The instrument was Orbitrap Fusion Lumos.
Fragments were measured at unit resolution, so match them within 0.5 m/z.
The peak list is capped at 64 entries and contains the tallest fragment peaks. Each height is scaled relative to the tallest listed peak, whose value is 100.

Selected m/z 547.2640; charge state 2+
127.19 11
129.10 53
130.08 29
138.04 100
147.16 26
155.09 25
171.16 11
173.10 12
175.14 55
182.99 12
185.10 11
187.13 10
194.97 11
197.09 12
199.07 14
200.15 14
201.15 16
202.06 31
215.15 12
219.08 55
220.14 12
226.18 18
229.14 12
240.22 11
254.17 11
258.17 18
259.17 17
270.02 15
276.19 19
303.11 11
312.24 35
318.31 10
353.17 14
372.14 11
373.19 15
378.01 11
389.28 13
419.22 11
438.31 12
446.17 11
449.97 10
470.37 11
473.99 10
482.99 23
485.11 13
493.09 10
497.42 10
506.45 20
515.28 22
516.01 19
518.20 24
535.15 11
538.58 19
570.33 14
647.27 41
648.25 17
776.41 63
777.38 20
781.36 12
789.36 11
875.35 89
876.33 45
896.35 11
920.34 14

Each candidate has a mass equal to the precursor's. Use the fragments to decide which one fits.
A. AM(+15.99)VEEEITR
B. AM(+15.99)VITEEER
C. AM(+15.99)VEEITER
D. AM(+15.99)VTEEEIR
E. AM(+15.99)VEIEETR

Best fit: A

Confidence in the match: near certain
Matched peaks: 175.14 is y1; 276.19 is y2; 389.28 is y3; 518.20 is y4; 647.27 is y5; 776.41 is y6; 875.35 is y7; 438.31 is y7^2+; 219.08 is b2; 258.17 is y2-18; 201.15 is b2-18; 648.25 is y5 isotope; 777.38 is y6 isotope; 876.33 is y7 isotope